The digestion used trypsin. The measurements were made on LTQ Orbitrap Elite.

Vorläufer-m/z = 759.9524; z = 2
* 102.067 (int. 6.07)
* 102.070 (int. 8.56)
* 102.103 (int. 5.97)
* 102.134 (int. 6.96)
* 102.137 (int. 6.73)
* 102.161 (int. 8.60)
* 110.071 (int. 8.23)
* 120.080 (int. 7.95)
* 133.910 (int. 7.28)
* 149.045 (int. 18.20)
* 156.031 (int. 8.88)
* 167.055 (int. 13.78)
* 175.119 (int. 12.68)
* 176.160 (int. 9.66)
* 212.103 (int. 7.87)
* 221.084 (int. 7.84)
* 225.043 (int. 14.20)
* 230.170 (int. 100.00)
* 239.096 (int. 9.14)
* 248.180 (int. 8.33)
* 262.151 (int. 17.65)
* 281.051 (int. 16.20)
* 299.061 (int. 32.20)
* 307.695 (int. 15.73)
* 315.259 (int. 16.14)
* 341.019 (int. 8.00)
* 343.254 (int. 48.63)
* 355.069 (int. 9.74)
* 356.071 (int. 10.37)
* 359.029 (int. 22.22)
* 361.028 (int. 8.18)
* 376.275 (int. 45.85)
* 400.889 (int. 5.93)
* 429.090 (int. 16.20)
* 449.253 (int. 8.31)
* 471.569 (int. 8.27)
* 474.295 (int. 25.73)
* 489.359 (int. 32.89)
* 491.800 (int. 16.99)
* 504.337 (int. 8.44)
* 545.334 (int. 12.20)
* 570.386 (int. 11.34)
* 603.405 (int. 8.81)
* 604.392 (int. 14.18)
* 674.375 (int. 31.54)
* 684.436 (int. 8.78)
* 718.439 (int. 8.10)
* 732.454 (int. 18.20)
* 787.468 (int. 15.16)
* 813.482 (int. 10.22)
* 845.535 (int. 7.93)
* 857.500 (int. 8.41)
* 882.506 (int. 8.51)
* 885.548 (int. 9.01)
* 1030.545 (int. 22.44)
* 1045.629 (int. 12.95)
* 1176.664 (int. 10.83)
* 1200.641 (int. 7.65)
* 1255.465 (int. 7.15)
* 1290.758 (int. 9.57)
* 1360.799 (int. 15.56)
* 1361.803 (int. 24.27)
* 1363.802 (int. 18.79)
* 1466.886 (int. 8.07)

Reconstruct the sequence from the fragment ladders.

The neutral mass calculated from the precursor m/z 759.9524 and charge 2+ is 1517.890 Da.

Starting from water plus a proton (19.018), the y series reads from the C-terminus:
y1 376.275: +357.257 = K(+229.16)
y2 489.359: +113.084 = L/I
y3 604.392: +115.033 = D
y4 732.454: +128.062 = Q
y5 845.535: +113.081 = L/I
y7 1045.629: +200.094 = a gap that fits A + E (order open)
y8 1176.664: +131.035 = M
Last y ion to whole peptide (MH+): 342.23 = L/I with the terminal +229.16

Series: b; read from: N-terminus; start: a proton (1.007):
b1 343.254: +342.247 = L/I with the terminal +229.16
b2 474.295: +131.041 = M
b3 545.334: +71.039 = A
b4 674.375: +129.041 = E
b5 787.468: +113.093 = L/I
b7 1030.545: +243.077 = a gap that fits D + Q, or E + N (order open)
From the last b ion to the whole peptide (MH+, less water): 470.34 = a gap that fits K(+229.16) + L/I (order open)

This spectrum was matched to (+229.16)-LMAEIQDLK(+229.16), which has a computed mass of 1517.889 Da. These steps cannot tell L from I.

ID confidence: 0.99
Annotation: 230.170 cleaved tag | 315.259 a1 | 343.254 b1 | 376.275 y1 | 474.295 b2 | 489.359 y2 | 545.334 b3 | 604.392 y3 | 674.375 b4 | 732.454 y4 | 787.468 b5 | 845.535 y5 | 1030.545 b7 | 1045.629 y7 | 1176.664 y8